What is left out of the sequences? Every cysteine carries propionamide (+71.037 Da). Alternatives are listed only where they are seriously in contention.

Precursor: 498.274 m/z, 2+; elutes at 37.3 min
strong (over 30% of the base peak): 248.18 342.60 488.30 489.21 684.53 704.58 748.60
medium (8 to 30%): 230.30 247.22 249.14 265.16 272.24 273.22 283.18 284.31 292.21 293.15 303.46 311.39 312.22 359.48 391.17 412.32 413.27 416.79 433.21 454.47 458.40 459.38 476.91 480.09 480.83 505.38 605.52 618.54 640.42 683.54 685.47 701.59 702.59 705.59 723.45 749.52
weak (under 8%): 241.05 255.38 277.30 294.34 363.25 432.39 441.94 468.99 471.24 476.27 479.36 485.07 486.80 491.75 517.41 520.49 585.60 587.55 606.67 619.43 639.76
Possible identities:
* YKVELDTK (confidence 0.90)
* YKVEIDTK (confidence 0.05)
Modified residues: none; Chemical formula: C45H74N10O15; Bond coverage: 5 of 7; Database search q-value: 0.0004; Measured neutral mass: 994.533 Da; Specificity: one end was not made by the enzyme; Residues the ladder does not order: Y1-K2, T7-K8
Peak identities for the first candidate: 248.18 (y2 +TK) | 363.25 (y3 +D) | 605.52 (y5 +EL) | 303.46 (y5++) | 704.58 (y6 +V) | 292.21 (b2 +YK) | 520.49 (b4 +VE) | 748.60 (b6 +LD) | 458.40 (y4-H2O) | 587.55 (y5-H2O) | 489.21 (precursor-H2O++) | 606.67 (y5 13C) | 705.59 (y6 13C) | 749.52 (b6 13C)

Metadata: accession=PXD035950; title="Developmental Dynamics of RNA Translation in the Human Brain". In terms of species, the sample is from Homo sapiens. Sample conditions: material: neurons. Protein cleavage by trypsin. Setup: LTQ Orbitrap Velos, CID. Fragment m/z values are accurate only to about 0.5.